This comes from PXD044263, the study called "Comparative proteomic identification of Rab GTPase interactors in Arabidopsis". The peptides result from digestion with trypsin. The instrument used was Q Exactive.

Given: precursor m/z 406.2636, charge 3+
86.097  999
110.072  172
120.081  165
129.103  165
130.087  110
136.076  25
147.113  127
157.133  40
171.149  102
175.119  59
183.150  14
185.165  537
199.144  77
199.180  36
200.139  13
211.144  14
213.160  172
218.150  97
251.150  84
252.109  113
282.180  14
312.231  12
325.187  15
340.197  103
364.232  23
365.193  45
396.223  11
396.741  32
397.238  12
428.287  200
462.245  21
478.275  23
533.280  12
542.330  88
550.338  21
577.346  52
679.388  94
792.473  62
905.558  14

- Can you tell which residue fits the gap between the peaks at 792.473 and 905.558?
  The gap amounts to 113.085; the matching residue is leucine or isoleucine (L/I) at residue mass 113.084.

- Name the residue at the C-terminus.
  Lysine, written K.

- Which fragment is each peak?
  {"y1+ +K": 147.113, "y2+ +A": 218.150, "y4+ +PL": 428.287, "y5+ +N": 542.330, "y6+ +H": 679.388, "y6++": 340.197, "y7+ +L": 792.473, "y7++": 396.741, "y8+ +L": 905.558, "b2+ +LV": 213.160, "b3+ +V": 312.231, "y1-H2O+": 129.103, "y1-NH3+": 130.087, "y2-H2O+": 200.139, "a2+": 185.165, "internal-VV-CO": 171.149, "internal-PL-CO": 183.150, "internal-VV": 199.144, "internal-PL": 211.144, "internal-LH": 251.150, "internal-HN": 252.109, "internal-PLA": 282.180, "internal-NPL": 325.187, "internal-LLH": 364.232, "internal-LHN": 365.193, "internal-NPLA": 396.223, "internal-LHNP": 462.245, "internal-LLHN": 478.275, "immonium L/I": 86.097, "immonium H": 110.072}

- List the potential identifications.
  LVVLLHNPLAK (high, 99%)

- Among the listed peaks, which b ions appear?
  b2 and b3.

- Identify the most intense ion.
  m/z 86.097 is due to immonium L/I, that is, the immonium ion of leucine or isoleucine.

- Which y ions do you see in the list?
  y1, y2, y4, y5, y6, y7 and y8.